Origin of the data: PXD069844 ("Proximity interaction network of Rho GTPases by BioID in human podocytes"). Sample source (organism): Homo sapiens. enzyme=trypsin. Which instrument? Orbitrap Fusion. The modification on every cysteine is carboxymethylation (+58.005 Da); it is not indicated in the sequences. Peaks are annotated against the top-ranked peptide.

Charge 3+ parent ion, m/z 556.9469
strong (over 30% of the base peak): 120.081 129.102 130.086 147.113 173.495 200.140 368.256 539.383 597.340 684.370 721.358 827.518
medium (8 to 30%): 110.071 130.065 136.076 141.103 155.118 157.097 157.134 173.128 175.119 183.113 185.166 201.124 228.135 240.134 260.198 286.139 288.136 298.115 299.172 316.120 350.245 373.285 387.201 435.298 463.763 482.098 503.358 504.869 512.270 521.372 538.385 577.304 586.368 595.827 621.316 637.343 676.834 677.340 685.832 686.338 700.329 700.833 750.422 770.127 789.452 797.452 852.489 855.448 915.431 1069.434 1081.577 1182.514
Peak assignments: [(129.102, "y1-H2O+"), (200.140, "a2+"), (130.086, "y1-NH3+"), (147.113, "y1+"), (721.358, "y13++"), (110.071, "immonium H"), (228.135, "b2+"), (677.340, "y12-H2O++ 13C"), (676.834, "y12-H2O++"), (789.452, "y7+"), (260.198, "y2+"), (373.285, "y3+"), (621.316, "y11++"), (686.338, "y12++ 13C"), (685.832, "y12++"), (299.172, "b3+"), (463.763, "y8++")]
Putative peptide: NLAEDEAHACAILIK - 99%
Mods: only the fixed ones; Molecular formula: C71H117N19O25S; Monoisotopic mass: 1667.8189 Da; Share of listed intensity explained: 35%; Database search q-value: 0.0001; Source protein: Lethal(2) giant larvae protein homolog 1 (LLGL1, Q15334); Position in protein: 1050-1064; Taxon: Homo sapiens